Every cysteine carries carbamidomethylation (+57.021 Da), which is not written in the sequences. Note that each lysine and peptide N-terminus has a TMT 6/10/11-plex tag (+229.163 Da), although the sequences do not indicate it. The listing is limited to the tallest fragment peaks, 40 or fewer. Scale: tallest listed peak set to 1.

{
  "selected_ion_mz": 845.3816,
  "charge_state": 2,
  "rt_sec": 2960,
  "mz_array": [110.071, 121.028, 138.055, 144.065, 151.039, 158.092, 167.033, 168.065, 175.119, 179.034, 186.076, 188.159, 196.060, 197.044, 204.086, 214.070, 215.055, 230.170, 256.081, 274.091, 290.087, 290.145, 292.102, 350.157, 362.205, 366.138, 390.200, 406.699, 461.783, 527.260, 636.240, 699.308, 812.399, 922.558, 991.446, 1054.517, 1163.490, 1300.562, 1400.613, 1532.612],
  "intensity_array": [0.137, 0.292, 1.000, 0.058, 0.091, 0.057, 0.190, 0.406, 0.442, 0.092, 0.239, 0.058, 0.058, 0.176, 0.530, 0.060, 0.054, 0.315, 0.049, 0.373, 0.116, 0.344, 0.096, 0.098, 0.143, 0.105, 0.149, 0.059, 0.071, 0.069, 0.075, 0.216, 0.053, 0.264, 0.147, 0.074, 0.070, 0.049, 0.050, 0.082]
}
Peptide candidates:
1. CHGDLLECADDR [0.99]
Elemental formula: C64[13C]4H109N20[15N]O25S2 | Neutral mass: 1688.749 Da | Specificity: one end was not made by the enzyme
Labelled peaks: y1 = 175.119; y2 = 290.145; y5 = 636.240; y8 = 991.446; y10 = 1163.490; y11 = 1300.562; b1 = 390.200; b2 = 527.260; b4 = 699.308; b5 = 812.399; b7 = 1054.517; b10 = 1400.613; y1-NH3 = 158.092; a1 = 362.205; H immonium = 110.071; intact tag = 230.170

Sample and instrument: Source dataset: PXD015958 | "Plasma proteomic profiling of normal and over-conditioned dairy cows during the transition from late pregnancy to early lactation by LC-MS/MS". The sample was prepared from Bos taurus. Recorded for this sample: strain: Holstein; material: blood plasma. The protein sample was treated with trypsin for digestion. The instrument used was Q Exactive Plus.